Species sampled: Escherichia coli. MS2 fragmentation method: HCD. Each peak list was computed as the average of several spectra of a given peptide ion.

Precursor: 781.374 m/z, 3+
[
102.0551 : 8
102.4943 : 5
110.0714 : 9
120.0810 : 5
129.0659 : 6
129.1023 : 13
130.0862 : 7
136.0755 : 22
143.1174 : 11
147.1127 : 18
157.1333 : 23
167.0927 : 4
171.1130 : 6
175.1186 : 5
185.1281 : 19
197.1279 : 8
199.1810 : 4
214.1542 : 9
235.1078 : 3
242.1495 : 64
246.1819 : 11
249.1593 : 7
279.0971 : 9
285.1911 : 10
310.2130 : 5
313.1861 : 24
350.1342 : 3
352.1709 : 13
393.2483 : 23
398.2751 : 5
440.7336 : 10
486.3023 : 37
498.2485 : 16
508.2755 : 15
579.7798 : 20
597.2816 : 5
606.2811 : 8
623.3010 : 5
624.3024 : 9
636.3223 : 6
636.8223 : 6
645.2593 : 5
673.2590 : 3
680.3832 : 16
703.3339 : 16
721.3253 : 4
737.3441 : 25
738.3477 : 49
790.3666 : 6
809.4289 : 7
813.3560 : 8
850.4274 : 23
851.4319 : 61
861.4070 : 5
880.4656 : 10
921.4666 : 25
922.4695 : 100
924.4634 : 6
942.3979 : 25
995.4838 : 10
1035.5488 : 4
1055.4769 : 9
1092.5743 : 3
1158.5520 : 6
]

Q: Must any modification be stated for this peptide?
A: Yes. The peptide carries the following: oxidation on M6.

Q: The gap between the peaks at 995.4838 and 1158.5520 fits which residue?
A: The interval measures 163.0682 and matches tyrosine (Y), residue mass 163.0633.

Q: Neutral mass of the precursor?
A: It comes to 2341.100 Da, via (m/z − 1.00728) × 3.

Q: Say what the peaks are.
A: b3 242.1495, y4 486.3023, a2 157.1333, imm Y 136.0755, y10^2 579.7798, b2 185.1281, y9^2 498.2485, y6 680.3832, y9 995.4838, y8^2 440.7336, y8 880.4656, imm H 110.0714, a3 214.1542, imm E 102.0551, y7 809.4289, y11^2+i 636.8223, y11^2 636.3223, y10 1158.5520, y1 175.1186, int. YDA 350.1342

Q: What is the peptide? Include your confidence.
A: AIGHSM[+15.9949]SEEIIYDAEGHPLTR (probable, 95%)

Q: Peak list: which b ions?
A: b2 and b3.